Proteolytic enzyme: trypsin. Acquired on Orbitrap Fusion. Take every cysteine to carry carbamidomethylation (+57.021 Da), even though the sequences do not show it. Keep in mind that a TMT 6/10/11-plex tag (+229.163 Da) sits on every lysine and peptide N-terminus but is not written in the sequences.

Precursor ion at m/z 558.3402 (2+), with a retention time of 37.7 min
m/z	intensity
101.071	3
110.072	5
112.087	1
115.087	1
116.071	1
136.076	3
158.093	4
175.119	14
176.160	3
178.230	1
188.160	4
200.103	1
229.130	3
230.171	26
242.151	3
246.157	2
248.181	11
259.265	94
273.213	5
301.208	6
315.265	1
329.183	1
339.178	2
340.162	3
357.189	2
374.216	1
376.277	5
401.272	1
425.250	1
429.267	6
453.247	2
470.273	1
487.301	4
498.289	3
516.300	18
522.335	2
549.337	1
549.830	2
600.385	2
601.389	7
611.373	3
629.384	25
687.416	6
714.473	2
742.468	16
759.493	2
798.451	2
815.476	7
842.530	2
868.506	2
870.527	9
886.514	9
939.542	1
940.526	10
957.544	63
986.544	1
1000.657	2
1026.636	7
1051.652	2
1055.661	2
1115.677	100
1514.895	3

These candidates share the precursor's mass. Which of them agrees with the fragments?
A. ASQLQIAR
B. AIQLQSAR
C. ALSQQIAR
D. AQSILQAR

Selected: D, AQSILQAR. Matched b and y ions per candidate: 9 for A, 5 for B, 7 for C and 13 for D.

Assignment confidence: very strong, 99%
Identified fragments: 101.071 [immonium Q] | 112.087 [immonium R-NH3] | 158.093 [y_1-NH3] | 175.119 [y_1] | 229.130 [y_2-NH3] | 230.171 [whole tag] | 246.157 [y_2] | 273.213 [a_1] | 301.208 [b_1] | 329.183 [int. QSI] | 357.189 [y_3-NH3] | 374.216 [y_3] | 401.272 [a_2] | 429.267 [b_2] | 470.273 [y_4-NH3] | 487.301 [y_4] | 498.289 [b_3-H2O] | 516.300 [b_3] | 549.337 [parent-H2O++] | 549.830 [parent-NH3++] | 600.385 [y_5] | 601.389 [a_4] | 611.373 [b_4-H2O] | 629.384 [b_4] | 687.416 [y_6] | 714.473 [a_5] | 742.468 [b_5] | 798.451 [y_7-NH3] | 815.476 [y_7] | 842.530 [a_6] | 870.527 [b_6] | 1115.677 [parent]